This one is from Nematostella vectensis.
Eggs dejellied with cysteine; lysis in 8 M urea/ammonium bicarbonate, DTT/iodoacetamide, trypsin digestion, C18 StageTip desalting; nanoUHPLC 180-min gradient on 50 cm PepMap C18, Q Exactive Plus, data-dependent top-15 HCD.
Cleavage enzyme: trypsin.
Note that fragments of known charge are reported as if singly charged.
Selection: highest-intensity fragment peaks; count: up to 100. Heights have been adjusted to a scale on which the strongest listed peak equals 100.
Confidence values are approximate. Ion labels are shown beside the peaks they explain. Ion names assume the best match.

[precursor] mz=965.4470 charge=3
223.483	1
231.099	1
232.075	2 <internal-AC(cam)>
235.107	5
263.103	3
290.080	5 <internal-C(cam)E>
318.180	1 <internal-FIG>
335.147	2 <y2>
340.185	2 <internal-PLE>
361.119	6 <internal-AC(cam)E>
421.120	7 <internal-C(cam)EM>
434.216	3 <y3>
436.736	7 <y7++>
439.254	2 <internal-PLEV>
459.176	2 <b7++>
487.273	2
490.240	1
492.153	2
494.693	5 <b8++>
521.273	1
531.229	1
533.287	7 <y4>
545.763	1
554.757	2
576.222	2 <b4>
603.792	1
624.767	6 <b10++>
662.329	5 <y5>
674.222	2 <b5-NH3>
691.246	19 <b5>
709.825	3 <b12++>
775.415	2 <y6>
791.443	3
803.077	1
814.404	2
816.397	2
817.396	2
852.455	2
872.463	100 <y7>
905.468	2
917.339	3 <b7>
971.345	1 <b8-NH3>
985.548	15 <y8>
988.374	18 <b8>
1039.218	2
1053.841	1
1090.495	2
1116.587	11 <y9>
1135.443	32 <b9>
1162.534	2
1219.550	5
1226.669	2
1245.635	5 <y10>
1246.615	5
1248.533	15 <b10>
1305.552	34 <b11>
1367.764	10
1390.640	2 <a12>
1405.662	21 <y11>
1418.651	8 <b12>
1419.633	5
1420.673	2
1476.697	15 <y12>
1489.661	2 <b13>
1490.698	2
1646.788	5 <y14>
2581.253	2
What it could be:
1. (carb)-RC(cam)ESDPEAFIGIAC(cam)EMIPLEVVC(cam)R (prob. 0.80)
2. something else (prob. 0.20)
Precursor neutral mass: 2893.319 Da